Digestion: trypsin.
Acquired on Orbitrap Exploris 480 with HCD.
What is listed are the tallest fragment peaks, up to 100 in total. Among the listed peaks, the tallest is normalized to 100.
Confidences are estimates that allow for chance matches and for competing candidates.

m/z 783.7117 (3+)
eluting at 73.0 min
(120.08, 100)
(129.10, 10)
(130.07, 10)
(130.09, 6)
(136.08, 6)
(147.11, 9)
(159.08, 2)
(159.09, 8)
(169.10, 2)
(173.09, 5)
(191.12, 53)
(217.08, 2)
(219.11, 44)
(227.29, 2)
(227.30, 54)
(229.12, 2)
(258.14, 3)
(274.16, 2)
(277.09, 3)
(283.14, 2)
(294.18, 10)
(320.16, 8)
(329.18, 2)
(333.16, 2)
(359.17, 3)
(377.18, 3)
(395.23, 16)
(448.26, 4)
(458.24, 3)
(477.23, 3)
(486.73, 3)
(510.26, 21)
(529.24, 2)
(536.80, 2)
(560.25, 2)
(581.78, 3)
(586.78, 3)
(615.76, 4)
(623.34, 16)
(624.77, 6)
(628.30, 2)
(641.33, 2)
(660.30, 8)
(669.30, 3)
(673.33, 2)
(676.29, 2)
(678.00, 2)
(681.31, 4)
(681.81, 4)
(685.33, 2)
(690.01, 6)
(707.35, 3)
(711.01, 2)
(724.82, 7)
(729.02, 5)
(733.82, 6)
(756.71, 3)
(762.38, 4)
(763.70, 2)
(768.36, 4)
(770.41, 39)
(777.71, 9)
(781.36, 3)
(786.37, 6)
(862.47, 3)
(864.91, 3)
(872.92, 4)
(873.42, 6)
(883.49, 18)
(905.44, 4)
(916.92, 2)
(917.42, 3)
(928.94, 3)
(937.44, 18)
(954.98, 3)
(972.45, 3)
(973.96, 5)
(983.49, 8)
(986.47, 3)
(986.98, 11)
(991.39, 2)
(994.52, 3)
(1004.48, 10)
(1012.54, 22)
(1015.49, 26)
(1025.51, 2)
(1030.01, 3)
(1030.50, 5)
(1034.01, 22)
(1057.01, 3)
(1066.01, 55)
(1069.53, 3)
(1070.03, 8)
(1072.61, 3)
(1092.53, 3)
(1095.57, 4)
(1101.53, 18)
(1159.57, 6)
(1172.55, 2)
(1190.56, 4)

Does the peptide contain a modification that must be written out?
Yes, it bears oxidation on M11.

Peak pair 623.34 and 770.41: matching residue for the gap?
The gap comes to 147.07. The residue that fits is phenylalanine (F), residue mass 147.07.

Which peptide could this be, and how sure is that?
  FATGVERQDWM[Oxidation]ELFIDTFK | 99%

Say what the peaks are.
120.08 [imm. F] | 129.10 [y1-H2O+] | 130.09 [y1-NH3+] | 147.11 [y1+] | 159.08 [int(TG)] | 159.09 [imm. W] | 173.09 [int(AT)] | 191.12 [a2+] | 217.08 [int(DT)] | 219.11 [b2+] | 229.12 [int(VE)] | 258.14 [int(TGV)] | 277.09 [int(M[Oxidation]E)] | 294.18 [y2+] | 320.16 [b3+] | 329.18 [int(ATGV)] | 359.17 [b4-H2O+] | 377.18 [b4+] | 395.23 [y3+] | 458.24 [b5-H2O+] | 477.23 [int(FIDT)] | 510.26 [y4+] | 529.24 [int(ERQD)] | 586.78 [b10-H2O++] | 623.34 [y5+] | 641.33 [y10-CH4SO++] | 660.30 [b11-H2O++] | 669.30 [b11++] | 673.33 [y10++] | 711.01 [y17+++] | 724.82 [b12-H2O++] | 733.82 [b12++] | 762.38 [p-CH4SO+++] | 770.41 [y6+] | 777.71 [p-H2O+++] | 781.36 [b13-H2O++] | 872.92 [y13++] | 873.42 [y13++ iso1] | 883.49 [y7+] | 905.44 [y14-CH4SO++] | 937.44 [y14++] | 954.98 [y15-CH4SO++] | 983.49 [y16-CH4SO++] | 986.47 [b9-H2O+] | 986.98 [y15++] | 994.52 [y8-H2O+] | 1004.48 [b9+] | 1012.54 [y8+] | 1015.49 [y16++] | 1034.01 [y17-CH4SO++] | 1057.01 [y17-H2O++] | 1066.01 [y17++] | 1069.53 [y18-CH4SO++] | 1070.03 [y18-CH4SO++ iso1] | 1092.53 [y18-H2O++] | 1095.57 [y9-CH4SO+] | 1101.53 [y18++] | 1159.57 [y9+] | 1172.55 [b10-H2O+] | 1190.56 [b10+]